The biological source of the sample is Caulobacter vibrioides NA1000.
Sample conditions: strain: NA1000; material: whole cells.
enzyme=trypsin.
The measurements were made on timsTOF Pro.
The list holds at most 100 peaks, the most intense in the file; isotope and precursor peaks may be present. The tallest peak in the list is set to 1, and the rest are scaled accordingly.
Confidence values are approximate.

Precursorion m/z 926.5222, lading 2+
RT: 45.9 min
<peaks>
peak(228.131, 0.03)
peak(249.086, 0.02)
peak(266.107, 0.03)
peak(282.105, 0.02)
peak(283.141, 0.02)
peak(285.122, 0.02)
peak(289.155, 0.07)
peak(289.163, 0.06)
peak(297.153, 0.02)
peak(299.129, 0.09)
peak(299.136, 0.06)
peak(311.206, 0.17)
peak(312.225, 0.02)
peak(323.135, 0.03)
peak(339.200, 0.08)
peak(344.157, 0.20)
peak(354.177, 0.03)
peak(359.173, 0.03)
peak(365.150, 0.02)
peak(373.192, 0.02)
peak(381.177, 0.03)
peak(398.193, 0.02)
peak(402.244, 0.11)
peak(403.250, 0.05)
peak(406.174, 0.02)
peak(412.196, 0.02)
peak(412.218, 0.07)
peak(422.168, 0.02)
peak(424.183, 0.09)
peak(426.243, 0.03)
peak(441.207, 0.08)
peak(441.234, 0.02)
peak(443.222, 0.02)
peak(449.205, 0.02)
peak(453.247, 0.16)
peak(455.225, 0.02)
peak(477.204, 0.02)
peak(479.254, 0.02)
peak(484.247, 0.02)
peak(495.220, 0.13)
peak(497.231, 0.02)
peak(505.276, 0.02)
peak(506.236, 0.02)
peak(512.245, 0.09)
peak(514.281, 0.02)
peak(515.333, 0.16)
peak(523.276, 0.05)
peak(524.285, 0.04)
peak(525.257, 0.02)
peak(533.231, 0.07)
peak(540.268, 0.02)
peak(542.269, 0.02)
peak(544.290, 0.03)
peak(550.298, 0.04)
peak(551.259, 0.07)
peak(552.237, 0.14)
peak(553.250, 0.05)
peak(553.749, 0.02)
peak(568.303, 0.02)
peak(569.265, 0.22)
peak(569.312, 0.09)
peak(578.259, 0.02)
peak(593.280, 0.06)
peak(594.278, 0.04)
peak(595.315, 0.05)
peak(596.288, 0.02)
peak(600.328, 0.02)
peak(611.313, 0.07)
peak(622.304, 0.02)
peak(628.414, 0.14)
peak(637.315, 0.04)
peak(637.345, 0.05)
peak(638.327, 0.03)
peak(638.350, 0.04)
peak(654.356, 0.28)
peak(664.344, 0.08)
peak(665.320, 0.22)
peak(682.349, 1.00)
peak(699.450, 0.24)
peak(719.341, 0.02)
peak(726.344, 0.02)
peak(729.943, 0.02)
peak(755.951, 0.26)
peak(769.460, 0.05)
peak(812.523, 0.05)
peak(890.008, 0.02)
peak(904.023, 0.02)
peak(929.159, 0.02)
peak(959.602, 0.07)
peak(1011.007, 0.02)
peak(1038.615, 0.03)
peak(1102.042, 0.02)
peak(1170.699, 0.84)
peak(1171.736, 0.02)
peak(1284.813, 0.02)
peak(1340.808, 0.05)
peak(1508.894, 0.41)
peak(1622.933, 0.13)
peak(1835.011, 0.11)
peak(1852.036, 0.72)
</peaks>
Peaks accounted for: 289.16 = y(2) +NR, 402.24 = y(3) +L, 515.33 = y(4) +L, 628.41 = y(5) +L, 699.45 = y(6) +A, 812.52 = y(7) +I, 959.60 = y(8) +F, 1170.70 = y(10) +PN, 1340.81 = y(12) +GI, 1508.89 = y(14) +PA, 1622.93 = y(15) +N, 344.16 = b(4), 441.21 = b(5) +P, 512.25 = b(6) +A, 569.27 = b(7) +G, 682.35 = b(8) +I, 424.18 = b(5)-NH3, 495.22 = b(6)-NH3, 551.26 = b(7)-H2O, 552.24 = b(7)-NH3, 664.34 = b(8)-H2O, 665.32 = b(8)-NH3, 484.25 = a(6), 654.36 = a(8), 1852.04 = precursor, 283.14 = ANP internal, 339.20 = PAGI internal, 354.18 = AANP internal, 359.17 = PNF internal, 550.30 = PAGIPN internal, 403.25 = y(3)+i
Rank 1: SAANPAGIPNFIALLLNR [99%]
PTMs: none
Calculated monoisotopic mass: 1851.0367 Da
Precursor mass error: -3.7 ppm
Intensity explained: 68%
Bond coverage: 13 of 17
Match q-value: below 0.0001
Protein match: TonB-dependent receptor (CCNA_03444, A0A0H3CDA5)
Position in protein: 414-431
Protein's organism: Caulobacter vibrioides
Observed mass: 1851.030 Da
Residues whose order the peaks leave open: S1-A3, P9-N10, N17-R18